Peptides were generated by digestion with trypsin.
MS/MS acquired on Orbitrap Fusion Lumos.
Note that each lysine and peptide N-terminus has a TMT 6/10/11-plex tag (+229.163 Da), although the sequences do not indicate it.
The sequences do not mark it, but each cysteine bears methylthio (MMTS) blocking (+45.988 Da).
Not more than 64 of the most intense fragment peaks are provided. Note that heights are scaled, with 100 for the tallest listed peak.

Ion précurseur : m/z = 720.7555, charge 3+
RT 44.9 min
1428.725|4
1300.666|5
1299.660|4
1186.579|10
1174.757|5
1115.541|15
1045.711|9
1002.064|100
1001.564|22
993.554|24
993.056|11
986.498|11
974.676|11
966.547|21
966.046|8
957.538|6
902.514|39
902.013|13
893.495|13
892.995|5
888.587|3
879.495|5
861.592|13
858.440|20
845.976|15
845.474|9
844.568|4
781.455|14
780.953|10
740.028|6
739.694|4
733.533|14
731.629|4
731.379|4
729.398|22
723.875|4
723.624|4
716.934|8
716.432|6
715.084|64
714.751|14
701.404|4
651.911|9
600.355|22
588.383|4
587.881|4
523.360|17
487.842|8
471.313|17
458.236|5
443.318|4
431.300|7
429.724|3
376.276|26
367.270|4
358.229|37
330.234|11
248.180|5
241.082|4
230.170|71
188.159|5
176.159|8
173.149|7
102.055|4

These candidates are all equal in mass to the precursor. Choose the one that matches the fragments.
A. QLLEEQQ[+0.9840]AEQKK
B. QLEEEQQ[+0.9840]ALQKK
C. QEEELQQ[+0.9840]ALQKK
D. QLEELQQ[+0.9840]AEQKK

B; QLEEEQQ[+0.9840]ALQKK. In terms of matched b and y ions, the counts are 11 for A, 26 for B, 20 for C and 15 for D.

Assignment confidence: confident, 99%
What each peak is:
102.055 → imm(E)
230.170 → tag ion
330.234 → a(1)
358.229 → b(1)
367.270 → y(2)^2
376.276 → y(1)
431.300 → y(3)^2
443.318 → a(2)
471.313 → b(2)
487.842 → y(4)^2
523.360 → y(5)^2
587.881 → y(6)^2
588.383 → y(6)^2 iso1
600.355 → b(3)
651.911 → y(7)^2
701.404 → a(4)
714.751 → precursor-18^3
715.084 → precursor-17^3
716.432 → y(8)^2
716.934 → y(8)^2 iso1
729.398 → b(4)
733.533 → y(2)
780.953 → y(9)^2
781.455 → y(9)^2 iso1
844.568 → y(3)-17
845.474 → y(10)^2
845.976 → y(10)^2 iso1
858.440 → b(5)
861.592 → y(3)
892.995 → b(11)^2
893.495 → y(11)-17^2
902.013 → y(11)^2
974.676 → y(4)
986.498 → b(6)
1045.711 → y(5)
1115.541 → b(7)
1174.757 → y(6)
1186.579 → b(8)
1299.660 → b(9)
1300.666 → b(9) iso1